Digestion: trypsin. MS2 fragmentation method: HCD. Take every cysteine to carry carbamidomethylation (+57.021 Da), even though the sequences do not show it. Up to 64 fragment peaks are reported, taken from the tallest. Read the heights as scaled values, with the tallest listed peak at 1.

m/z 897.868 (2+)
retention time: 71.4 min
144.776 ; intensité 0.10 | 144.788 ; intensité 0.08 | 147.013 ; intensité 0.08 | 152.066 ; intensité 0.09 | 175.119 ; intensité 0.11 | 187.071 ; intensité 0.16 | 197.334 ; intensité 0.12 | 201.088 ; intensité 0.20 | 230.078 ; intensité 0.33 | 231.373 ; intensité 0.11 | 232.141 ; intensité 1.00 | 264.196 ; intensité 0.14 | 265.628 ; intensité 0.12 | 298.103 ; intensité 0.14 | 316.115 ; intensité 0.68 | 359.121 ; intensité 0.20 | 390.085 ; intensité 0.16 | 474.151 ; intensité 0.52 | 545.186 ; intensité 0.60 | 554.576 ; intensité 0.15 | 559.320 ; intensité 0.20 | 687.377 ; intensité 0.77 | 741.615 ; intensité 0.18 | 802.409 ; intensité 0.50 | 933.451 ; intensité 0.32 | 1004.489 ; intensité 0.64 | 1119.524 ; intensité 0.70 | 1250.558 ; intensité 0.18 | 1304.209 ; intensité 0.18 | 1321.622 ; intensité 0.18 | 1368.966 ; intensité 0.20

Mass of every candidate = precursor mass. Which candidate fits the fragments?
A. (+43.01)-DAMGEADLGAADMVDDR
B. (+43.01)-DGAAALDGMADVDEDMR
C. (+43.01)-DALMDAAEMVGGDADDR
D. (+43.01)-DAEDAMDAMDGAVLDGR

Candidate D, (+43.01)-DAEDAMDAMDGAVLDGR. Matched b and y ions stand at 2 for A, 1 for B, 2 for C and 13 for D.

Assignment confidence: very high, 99%
Peaks accounted for: 175.119: y1; 187.071: DA internal; 201.088: AE internal; 230.078: b2; 232.141: y2; 298.103: AED-H2O internal; 316.115: AED internal; 359.121: b3; 474.151: b4; 545.186: b5; 559.320: y5; 687.377: y7; 802.409: y8; 933.451: y9; 1004.489: y10; 1119.524: y11; 1250.558: y12